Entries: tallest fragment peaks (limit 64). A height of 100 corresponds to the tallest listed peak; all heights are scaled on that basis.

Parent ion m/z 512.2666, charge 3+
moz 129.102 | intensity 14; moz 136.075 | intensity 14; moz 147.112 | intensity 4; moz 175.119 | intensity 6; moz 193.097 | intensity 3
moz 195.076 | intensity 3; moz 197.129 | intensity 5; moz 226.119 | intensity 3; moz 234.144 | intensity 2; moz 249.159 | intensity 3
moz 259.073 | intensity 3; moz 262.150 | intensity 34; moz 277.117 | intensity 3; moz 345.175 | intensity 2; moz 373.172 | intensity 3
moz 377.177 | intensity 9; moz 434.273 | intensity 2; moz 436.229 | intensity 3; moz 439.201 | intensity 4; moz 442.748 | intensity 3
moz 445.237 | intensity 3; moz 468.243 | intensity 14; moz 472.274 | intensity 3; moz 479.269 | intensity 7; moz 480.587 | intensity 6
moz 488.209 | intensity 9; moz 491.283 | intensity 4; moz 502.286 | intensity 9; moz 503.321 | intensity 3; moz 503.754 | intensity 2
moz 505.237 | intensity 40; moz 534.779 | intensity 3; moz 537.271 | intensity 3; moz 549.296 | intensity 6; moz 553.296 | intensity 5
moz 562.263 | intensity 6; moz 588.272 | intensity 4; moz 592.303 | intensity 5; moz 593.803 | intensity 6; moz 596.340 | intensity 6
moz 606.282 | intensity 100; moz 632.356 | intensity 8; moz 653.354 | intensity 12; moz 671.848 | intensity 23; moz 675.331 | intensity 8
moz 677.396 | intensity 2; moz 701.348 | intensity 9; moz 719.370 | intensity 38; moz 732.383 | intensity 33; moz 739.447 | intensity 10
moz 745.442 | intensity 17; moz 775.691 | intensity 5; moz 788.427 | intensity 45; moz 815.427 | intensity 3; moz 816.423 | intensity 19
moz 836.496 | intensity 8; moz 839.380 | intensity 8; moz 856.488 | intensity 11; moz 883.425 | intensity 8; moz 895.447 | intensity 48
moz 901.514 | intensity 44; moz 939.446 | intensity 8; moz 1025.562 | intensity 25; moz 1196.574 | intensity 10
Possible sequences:
* (pyro)-QLKDKGYLTQDSR	0.99
Modifications: cyclisation to pyroglutamate on the N-terminus
Mass error: -0.5 ppm
Explained intensity: 48%
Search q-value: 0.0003
Protein: Small ribosomal subunit protein uS9c (rps9, O20029)
Location: 158-170
Organism: Chlamydomonas reinhardtii
Observed mass: 1533.778 Da
Fragment annotation:
moz 129.102 | intensity 14 | id unknown; moz 136.075 | intensity 14 | id imm. Y; moz 147.112 | intensity 4 | id unknown; moz 175.119 | intensity 6 | id y1; moz 193.097 | intensity 3 | id unknown
moz 195.076 | intensity 3 | id unknown; moz 197.129 | intensity 5 | id a2; moz 226.119 | intensity 3 | id unknown; moz 234.144 | intensity 2 | id unknown; moz 249.159 | intensity 3 | id unknown
moz 259.073 | intensity 3 | id unknown; moz 262.150 | intensity 34 | id y2; moz 277.117 | intensity 3 | id unknown; moz 345.175 | intensity 2 | id unknown; moz 373.172 | intensity 3 | id unknown
moz 377.177 | intensity 9 | id y3; moz 434.273 | intensity 2 | id unknown; moz 436.229 | intensity 3 | id unknown; moz 439.201 | intensity 4 | id unknown; moz 442.748 | intensity 3 | id unknown
moz 445.237 | intensity 3 | id unknown; moz 468.243 | intensity 14 | id b4; moz 472.274 | intensity 3 | id unknown; moz 479.269 | intensity 7 | id unknown; moz 480.587 | intensity 6 | id unknown
moz 488.209 | intensity 9 | id y4-NH3; moz 491.283 | intensity 4 | id unknown; moz 502.286 | intensity 9 | id unknown; moz 503.321 | intensity 3 | id unknown; moz 503.754 | intensity 2 | id unknown
moz 505.237 | intensity 40 | id y4; moz 534.779 | intensity 3 | id unknown; moz 537.271 | intensity 3 | id unknown; moz 549.296 | intensity 6 | id unknown; moz 553.296 | intensity 5 | id unknown
moz 562.263 | intensity 6 | id unknown; moz 588.272 | intensity 4 | id y5-H2O; moz 592.303 | intensity 5 | id unknown; moz 593.803 | intensity 6 | id unknown; moz 596.340 | intensity 6 | id b5
moz 606.282 | intensity 100 | id y5; moz 632.356 | intensity 8 | id unknown; moz 653.354 | intensity 12 | id b6; moz 671.848 | intensity 23 | id unknown; moz 675.331 | intensity 8 | id unknown
moz 677.396 | intensity 2 | id unknown; moz 701.348 | intensity 9 | id y6-H2O; moz 719.370 | intensity 38 | id y6; moz 732.383 | intensity 33 | id unknown; moz 739.447 | intensity 10 | id unknown
moz 745.442 | intensity 17 | id unknown; moz 775.691 | intensity 5 | id unknown; moz 788.427 | intensity 45 | id a7; moz 815.427 | intensity 3 | id unknown; moz 816.423 | intensity 19 | id b7
moz 836.496 | intensity 8 | id unknown; moz 839.380 | intensity 8 | id unknown; moz 856.488 | intensity 11 | id unknown; moz 883.425 | intensity 8 | id unknown; moz 895.447 | intensity 48 | id unknown
moz 901.514 | intensity 44 | id unknown; moz 939.446 | intensity 8 | id y8; moz 1025.562 | intensity 25 | id unknown; moz 1196.574 | intensity 10 | id unknown

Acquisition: The analysed material came from Chlamydomonas reinhardtii. Experimental condition: material: cells, membrane-enriched pellet; treatment: control (UV-B blocked); time: 16 h; medium: High Salt Medium. The peptides result from digestion with trypsin. MS instrument: Q Exactive HF.